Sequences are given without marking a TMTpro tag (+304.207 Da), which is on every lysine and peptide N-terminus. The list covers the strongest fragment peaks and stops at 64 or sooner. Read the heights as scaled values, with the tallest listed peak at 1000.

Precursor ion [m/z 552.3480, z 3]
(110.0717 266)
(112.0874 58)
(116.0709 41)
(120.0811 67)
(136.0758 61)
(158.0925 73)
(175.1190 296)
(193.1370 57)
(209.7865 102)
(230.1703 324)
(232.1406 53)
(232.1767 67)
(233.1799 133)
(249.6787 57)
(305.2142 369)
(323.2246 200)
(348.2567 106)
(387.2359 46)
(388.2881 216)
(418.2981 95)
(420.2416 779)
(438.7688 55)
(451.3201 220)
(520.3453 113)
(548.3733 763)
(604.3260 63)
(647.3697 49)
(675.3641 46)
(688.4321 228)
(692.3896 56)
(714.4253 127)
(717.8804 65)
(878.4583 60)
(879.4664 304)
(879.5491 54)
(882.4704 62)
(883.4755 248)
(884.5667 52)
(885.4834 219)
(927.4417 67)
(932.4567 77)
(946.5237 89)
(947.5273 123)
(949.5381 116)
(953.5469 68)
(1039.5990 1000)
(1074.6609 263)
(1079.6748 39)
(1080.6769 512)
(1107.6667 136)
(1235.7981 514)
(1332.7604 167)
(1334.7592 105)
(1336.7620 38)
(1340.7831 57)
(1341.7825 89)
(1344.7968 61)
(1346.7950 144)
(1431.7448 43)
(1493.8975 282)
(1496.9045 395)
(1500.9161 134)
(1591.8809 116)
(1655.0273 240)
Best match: DPSAKPK
Reliability: confident, 98%
Mods: only the fixed ones | Monoisotopic mass: 1654.0235 Da | Mass error: -0.8 ppm | Matched intensity: 31% | Bonds covered: 5 of 6 | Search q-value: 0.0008 | Protein match: Rieske domain-containing protein (RFESD, Q8TAC1) | Residues: 103-109 | Organism: Homo sapiens | Precursor neutral mass: 1654.022 Da | Order not fixed by the main ion series: P2-S3
Fragment assignments: b1 (420.2416), y2 (548.3733), y6 (1235.7981), tag ion (305.2142), parent (1655.0273), int PSAK (688.4321), y1 (451.3201), b5 (1107.6667), b3 (604.3260), a4 (647.3697), b4 (675.3641), a5 (1079.6748)

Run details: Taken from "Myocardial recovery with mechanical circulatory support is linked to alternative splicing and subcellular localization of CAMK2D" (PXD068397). organism=Homo sapiens. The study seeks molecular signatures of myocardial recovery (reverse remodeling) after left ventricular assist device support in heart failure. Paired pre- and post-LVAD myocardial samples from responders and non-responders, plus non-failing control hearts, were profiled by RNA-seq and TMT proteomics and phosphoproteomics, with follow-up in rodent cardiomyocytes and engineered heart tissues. Heart tissue reduced/alkylated (TCEP, chloroacetamide), SP3 Lys-C/trypsin digestion, TiO2 then Fe-NTA phosphopeptide enrichment, TMTpro labelling, high-pH reversed-phase fractionation into 12 fractions, nanoLC C18 on Q Exactive HF-X, DDA top15 HCD. The digest was prepared with trypsin. Tandem mass spectra were obtained on Q Exactive HF-X. Fragments with a clear isotope pattern were recalculated as singly charged ions.